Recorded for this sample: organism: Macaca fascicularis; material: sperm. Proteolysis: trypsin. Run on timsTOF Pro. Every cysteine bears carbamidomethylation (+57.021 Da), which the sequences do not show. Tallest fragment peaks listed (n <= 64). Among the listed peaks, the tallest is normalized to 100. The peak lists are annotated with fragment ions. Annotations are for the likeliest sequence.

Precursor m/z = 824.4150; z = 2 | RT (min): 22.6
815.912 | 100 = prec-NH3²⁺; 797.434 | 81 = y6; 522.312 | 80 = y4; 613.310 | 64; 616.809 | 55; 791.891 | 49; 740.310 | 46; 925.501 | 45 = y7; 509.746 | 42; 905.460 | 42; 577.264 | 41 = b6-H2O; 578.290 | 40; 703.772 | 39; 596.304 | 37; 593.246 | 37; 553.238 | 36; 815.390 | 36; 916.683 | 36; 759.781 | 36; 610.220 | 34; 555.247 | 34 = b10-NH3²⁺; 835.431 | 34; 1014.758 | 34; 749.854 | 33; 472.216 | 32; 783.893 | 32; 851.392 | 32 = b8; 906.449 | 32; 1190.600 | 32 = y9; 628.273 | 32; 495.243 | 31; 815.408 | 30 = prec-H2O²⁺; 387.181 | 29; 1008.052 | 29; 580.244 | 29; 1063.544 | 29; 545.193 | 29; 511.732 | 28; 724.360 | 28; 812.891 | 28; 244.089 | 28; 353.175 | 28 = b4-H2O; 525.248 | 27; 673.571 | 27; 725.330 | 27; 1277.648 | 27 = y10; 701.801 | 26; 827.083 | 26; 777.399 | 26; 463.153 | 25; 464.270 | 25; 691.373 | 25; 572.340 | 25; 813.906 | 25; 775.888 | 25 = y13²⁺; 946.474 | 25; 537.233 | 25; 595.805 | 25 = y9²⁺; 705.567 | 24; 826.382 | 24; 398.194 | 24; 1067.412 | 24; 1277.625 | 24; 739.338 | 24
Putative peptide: PSSVSHQQFQPLHR [likely, 80%]